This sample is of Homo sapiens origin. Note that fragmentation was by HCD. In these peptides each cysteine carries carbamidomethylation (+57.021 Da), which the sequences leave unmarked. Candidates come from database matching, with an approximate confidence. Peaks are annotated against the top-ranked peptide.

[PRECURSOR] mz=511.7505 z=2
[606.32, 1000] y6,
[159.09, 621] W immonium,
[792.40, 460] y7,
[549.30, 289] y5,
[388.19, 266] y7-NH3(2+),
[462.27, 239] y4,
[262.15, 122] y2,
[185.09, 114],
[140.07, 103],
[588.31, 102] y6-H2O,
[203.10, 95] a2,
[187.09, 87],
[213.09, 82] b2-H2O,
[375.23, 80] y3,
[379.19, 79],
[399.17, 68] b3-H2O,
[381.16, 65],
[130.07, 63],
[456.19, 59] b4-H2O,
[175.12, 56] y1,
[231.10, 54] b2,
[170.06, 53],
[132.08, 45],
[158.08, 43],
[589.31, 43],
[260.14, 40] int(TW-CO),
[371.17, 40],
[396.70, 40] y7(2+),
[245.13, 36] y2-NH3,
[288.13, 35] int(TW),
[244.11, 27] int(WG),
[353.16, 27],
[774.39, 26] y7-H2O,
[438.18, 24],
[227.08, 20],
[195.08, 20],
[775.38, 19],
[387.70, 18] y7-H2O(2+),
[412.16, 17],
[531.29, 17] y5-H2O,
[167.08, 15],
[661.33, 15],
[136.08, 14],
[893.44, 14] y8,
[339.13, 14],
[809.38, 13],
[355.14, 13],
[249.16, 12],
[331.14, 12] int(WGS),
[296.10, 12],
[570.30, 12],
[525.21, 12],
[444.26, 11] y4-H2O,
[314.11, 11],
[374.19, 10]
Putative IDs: {"Q[Deamidated]TWGSSISR": 0.99}
Calculated mass: 1021.4829 Da
Precursor mass error: +3.5 ppm
Intensity explained: 79%
Protein: Fanconi anemia group M protein (FANCM, Q8IYD8)
Residues: 10-18
Measured neutral mass: 1021.486 Da